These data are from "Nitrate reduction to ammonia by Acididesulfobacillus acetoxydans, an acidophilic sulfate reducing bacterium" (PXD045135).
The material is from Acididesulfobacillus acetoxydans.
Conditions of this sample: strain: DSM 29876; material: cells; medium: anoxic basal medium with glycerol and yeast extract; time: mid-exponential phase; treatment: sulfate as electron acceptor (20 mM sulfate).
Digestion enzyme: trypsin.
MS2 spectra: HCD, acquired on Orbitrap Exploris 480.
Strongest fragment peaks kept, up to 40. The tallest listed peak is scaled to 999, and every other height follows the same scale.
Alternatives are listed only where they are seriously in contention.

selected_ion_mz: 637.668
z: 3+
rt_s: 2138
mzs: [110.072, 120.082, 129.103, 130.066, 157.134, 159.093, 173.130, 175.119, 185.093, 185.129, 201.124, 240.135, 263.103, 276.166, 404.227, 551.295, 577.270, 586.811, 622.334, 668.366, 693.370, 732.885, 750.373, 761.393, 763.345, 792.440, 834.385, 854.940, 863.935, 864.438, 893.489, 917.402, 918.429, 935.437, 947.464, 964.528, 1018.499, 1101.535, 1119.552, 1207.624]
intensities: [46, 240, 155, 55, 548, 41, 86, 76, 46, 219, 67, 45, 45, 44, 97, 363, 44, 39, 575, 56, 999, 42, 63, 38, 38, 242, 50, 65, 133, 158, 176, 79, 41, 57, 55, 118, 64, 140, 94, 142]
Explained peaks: y1 175.119, y2 276.166, y3 404.227, y4 551.295, y5 622.334, y6 693.370, y7 792.440, y8 893.489, y9 964.528, y11 1207.624, y12(2+) 668.366, y13(2+) 732.885, y15(2+) 863.935, b2 185.129, b7 761.393, b8 947.464, b9 1018.499, b10 1119.552, b10-H2O 1101.535, a2 157.134, internal TV-CO 173.130, internal TV 201.124, internal FD 263.103, F immonium 120.082, W immonium 159.093, y15(2+)+i 864.438
Call: ALFDEKGWATVAAFQTR, 0.99
Modifications: none
Formula: C88H131N23O25
Theoretical neutral mass: 1909.9686 Da
Share of listed intensity explained: 85%
Backbone bonds with an ion: 14 of 16
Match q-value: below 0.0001
Precursor neutral mass: 1909.982 Da
Residues whose order the peaks leave open: A1-L2, F3-D4